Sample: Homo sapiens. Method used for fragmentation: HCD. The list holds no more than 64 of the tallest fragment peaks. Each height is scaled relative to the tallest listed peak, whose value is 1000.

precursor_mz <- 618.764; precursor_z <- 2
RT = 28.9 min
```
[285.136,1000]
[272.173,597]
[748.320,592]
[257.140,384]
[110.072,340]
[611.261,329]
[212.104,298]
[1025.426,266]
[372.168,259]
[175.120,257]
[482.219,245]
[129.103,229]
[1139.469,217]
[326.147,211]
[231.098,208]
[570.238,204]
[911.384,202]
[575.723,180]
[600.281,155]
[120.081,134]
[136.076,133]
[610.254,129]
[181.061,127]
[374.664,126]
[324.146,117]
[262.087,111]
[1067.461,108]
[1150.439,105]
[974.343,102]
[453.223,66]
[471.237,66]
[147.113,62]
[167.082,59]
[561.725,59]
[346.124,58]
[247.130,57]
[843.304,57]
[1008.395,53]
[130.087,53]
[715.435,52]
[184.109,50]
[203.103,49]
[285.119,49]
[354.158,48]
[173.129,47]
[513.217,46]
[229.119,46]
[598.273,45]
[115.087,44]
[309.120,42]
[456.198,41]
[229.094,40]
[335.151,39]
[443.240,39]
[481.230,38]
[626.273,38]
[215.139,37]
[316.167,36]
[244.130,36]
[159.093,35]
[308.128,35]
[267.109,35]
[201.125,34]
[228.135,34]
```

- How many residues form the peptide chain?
  It contains 9 residues.

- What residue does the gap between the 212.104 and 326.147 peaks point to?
  With a residue mass of 114.043, asparagine (N) matches the gap of 114.043.

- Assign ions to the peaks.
  175.120: y1; 335.151: y2; 482.219: y3; 611.261: y4; 748.320: y5; 374.664: y5^2; 911.384: y6; 456.198: y6^2; 1025.426: y7; 513.217: y7^2; 1139.469: y8; 570.238: y8^2; 212.104: b2; 326.147: b3; 626.273: b5; 1008.395: y7-17; 561.725: y8-17^2; 309.120: b3-17; 184.109: a2; 598.273: a5; 610.254: precursor-17^2; 229.094: int NN; 267.109: int HE; 110.072: imm. H; 120.081: imm. F; 136.076: imm. Y

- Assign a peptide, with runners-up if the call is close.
  PNNYHEFC(cam)R, firm, 99%

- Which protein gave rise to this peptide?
  Exportin-7 (XPO7, Q9UIA9), residues 324 to 332.